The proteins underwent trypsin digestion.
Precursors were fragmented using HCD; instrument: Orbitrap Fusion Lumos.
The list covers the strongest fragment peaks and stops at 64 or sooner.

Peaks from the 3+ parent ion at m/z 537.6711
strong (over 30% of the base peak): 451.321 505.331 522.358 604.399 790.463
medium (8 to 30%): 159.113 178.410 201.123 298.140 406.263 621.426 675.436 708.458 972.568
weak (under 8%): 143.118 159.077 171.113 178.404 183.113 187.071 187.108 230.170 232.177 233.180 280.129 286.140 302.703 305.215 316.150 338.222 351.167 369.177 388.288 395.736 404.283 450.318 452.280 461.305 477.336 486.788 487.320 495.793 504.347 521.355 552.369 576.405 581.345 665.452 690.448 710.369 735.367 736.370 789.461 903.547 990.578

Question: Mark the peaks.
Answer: y1 +K(+304.21) 451.321 | y2 +A 522.358 | y3 +V 621.426 | y4 +S 708.458 | b1 +(+304.21)-T 406.263 | b2 +V 505.331 | b3 +V 604.399 | b4 +A 675.436 | b5 +D 790.463 | b6 +I 903.547 | b7 +S 990.578 | y2-18 504.347 | y3-17^2 302.703 | y4-18 690.448 | y7-17^2 495.793 | b2-18 487.320 | b7-18 972.568 | a2 477.336 | a3 576.405 | VA-28 internal 143.118 | AD-28 internal 159.077 | SV-28 internal 159.113 | VA internal 171.113 | IS-18 internal 183.113 | AD internal 187.071 | SV internal 187.108 | IS internal 201.123 | VAD internal 286.140 | DIS-18 internal 298.140 | DIS internal 316.150 | intact tag 305.215

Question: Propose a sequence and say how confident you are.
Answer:
1) (+304.21)-TVVADISVAK(+304.21) - firm